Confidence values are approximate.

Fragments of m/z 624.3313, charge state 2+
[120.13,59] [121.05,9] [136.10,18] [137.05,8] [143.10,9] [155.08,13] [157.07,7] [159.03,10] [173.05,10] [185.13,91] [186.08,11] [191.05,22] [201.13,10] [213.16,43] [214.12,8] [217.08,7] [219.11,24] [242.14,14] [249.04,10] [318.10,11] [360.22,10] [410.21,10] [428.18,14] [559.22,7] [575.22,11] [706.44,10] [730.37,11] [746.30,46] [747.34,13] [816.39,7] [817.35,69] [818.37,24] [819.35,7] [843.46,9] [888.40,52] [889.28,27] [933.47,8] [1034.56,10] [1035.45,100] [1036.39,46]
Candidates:
- IVFAAGNFWGR(+10.01) 0.99
PTMs: a heavy SILAC label on R11
Precursor mass error: -0.5 ppm
Source protein: Ornithine aminotransferase, mitochondrial (OAT, P04181)
Precursor neutral mass: 1246.648 Da
Order not shown by the fragments: I1-V2, G10-R11
Fragment annotation:
242.14 y2
428.18 y3
575.22 y4
746.30 y6
817.35 y7
888.40 y8
1035.45 y9
213.16 b2
360.22 b3
559.22 b6
410.21 y3-H2O
185.13 y1 or a2
120.13 immonium F
159.03 immonium W
747.34 y6 M+1
818.37 y7 M+1
889.28 y8 M+1
1036.39 y9 M+1

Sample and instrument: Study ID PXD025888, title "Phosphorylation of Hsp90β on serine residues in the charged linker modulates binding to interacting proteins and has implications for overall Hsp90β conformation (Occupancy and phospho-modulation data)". The sample material stems from Homo sapiens. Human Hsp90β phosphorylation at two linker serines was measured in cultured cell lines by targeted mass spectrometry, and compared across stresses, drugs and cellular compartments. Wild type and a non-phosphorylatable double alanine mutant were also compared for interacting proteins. Data were collected on Orbitrap Fusion. MS2 resolution: low (0.5 m/z tolerance).